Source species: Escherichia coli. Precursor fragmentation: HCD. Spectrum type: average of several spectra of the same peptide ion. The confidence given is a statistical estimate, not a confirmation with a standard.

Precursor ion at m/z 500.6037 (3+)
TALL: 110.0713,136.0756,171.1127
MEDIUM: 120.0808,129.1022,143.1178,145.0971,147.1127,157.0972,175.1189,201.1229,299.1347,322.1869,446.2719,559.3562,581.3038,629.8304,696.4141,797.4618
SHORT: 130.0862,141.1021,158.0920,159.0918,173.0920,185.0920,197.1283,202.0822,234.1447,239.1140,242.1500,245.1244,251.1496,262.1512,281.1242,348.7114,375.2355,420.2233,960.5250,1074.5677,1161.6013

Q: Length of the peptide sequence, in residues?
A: Peptide length = 14 residues.

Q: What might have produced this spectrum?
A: LGAPSNYTHLALSR
Est. probability: 99%
Next best: none

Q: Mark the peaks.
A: 171.1127 b2, 110.0713 imm H, 136.0756 imm Y, 175.1189 y1, 446.2719 y4, 143.1178 a2, 559.3562 y5, 696.4141 y6, 797.4618 y7, 201.1229 int(LS), 629.8304 y11^2, 581.3038 y10^2, 157.0972 int(PS-CO), 299.1347 int(PSN), 322.1869 int(HLA), 202.0822 int(SN), 960.5250 y8, 185.0920 int(PS), 375.2355 y3, 1161.6013 y10, 348.7114 y6^2, 158.0920 y1-NH3, 281.1242 int(PSN-H2O), 262.1512 y2, 1074.5677 y9, 251.1496 int(HL), 420.2233 y11^3, 239.1140 int(TH), 245.1244 y2-NH3, 242.1500 b3